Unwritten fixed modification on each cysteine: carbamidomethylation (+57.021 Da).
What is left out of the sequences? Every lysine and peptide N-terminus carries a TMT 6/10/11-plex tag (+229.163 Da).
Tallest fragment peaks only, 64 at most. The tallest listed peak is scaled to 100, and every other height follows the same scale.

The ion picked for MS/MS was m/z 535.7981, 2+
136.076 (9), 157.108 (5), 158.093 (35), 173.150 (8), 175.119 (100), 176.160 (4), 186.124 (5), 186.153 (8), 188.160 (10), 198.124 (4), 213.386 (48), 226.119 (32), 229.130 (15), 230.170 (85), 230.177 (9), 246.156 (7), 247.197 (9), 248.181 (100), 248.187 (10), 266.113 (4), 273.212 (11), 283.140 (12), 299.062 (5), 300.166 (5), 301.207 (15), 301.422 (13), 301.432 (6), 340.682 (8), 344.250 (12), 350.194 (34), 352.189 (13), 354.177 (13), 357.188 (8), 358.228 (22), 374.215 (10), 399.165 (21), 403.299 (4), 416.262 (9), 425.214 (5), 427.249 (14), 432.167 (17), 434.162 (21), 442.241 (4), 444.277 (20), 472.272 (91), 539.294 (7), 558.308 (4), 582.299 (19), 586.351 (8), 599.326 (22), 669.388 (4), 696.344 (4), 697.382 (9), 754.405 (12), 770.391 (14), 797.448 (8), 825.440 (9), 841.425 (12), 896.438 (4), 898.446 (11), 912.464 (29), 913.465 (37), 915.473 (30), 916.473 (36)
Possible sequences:
- AGNPQGAAR | 99%
Mods: only the fixed ones
Calculated monoisotopic mass: 1069.5831 Da
Precursor error: -1.4 ppm
Explained intensity: 48%
Bond coverage: 7 of 8
From protein: FK506-binding protein-like (Fkbpl, O35450)
Location: 221-229
Precursor neutral mass: 1069.582 Da
Matched peaks: {"157.108": "y1-H2O", "158.093": "y1-NH3", "175.119": "y1", "229.130": "y2-NH3", "230.170": "whole tag", "246.156": "y2", "273.212": "a1", "283.140": "int(PQG)", "300.166": "y6 2+", "301.207": "b1", "354.177": "int(PQGA)", "357.188": "y7 2+", "358.228": "b2", "374.215": "y4", "425.214": "int(PQGAA)", "444.277": "a3", "472.272": "b3", "582.299": "y6-NH3", "599.326": "y6", "669.388": "a5", "696.344": "y7-NH3", "697.382": "b5", "754.405": "b6", "770.391": "y8", "797.448": "a7", "825.440": "b7"}

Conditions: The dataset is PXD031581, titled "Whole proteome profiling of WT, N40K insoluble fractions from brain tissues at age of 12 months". The analysed material came from Mus musculus. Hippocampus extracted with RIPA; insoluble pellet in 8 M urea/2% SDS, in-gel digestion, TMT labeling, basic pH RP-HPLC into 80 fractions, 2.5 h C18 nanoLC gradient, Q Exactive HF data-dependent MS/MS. Recorded for this sample: run type: fraction series; material: hippocampus; time: 12 months of age; extract: RIPA-insoluble fraction (8 M urea, 2% SDS); tmt mix: wild type and N40K transgenic; fraction: 25. The peptides result from digestion with trypsin. Fragmentation by HCD; spectra measured on Q Exactive HF.